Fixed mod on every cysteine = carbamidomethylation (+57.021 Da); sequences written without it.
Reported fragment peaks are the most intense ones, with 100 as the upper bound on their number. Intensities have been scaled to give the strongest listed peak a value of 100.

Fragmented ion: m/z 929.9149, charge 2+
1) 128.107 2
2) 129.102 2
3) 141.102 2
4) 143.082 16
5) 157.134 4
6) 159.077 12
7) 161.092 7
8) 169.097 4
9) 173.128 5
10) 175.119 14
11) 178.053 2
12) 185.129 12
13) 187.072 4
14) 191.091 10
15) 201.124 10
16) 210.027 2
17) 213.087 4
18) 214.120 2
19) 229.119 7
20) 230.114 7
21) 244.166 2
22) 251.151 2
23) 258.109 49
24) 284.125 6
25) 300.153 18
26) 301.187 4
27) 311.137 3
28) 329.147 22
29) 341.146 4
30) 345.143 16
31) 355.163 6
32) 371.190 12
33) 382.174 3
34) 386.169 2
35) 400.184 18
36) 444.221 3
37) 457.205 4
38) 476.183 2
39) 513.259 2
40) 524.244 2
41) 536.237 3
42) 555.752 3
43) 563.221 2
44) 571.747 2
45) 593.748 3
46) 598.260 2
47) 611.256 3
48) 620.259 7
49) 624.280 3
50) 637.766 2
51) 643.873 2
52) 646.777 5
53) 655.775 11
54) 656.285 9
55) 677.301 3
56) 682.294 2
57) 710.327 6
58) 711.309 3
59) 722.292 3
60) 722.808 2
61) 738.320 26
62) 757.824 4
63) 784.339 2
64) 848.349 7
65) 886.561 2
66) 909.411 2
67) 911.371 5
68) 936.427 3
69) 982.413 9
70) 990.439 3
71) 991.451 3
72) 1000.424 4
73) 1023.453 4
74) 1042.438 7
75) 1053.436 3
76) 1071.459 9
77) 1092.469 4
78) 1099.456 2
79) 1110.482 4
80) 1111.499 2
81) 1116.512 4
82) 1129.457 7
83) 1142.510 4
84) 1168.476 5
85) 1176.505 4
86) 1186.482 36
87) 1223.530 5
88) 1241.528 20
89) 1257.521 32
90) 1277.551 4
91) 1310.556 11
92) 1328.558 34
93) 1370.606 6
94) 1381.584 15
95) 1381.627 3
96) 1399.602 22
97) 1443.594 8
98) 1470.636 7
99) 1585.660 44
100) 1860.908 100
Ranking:
1. AADAAGSGHPTSSMSAADLAA (prob. 99%)
Modified residues: none | Chemical formula: C74H119N23O31S | Precursor mass error: -0.6 ppm | Explained intensity: 49% | Backbone bonds with an ion: 15 of 20 | Protein match: Transketolase 2 (tktB, A0ABY3YVY9) | Residues: 31-51 | Species: Streptomyces rimosus | Measured neutral mass: 1857.815 Da | Order not fixed by the main ion series: S7-H9, P10-T11
Fragment ions: y2 at 161.092, b2 at 143.082, b3 at 258.109, b4 at 329.147, b5 at 400.184, b6 at 457.205, b9 at 738.320, b11 at 936.427, b12 at 1023.453, b13 at 1110.482, b13++ at 555.752, b14 at 1241.528, b15 at 1328.558, b16 at 1399.602, b17 at 1470.636, b18 at 1585.660, y4-H2O at 371.190, b4-H2O at 311.137, b5-H2O at 382.174, b13-H2O at 1092.469, b15-H2O at 1310.556, b15-H2O++ at 655.775, b16-H2O at 1381.584, a3 at 230.114, a9 at 710.327, int LA-CO at 157.134, int SA at 159.077, int LA at 185.129, int AD at 187.072, int DL-CO at 201.124, int DL at 229.119, int SAAD at 345.143

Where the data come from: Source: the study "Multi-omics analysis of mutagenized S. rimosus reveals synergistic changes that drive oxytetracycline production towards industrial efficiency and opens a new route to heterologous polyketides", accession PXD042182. The specimen is from Streptomyces rimosus subsp. rimosus. Recorded for this sample: material: cells. The proteins were cleaved with trypsin. MS/MS acquired on Q Exactive HF. Fragment peaks have been charge-reduced to 1+ wherever their charge could be determined.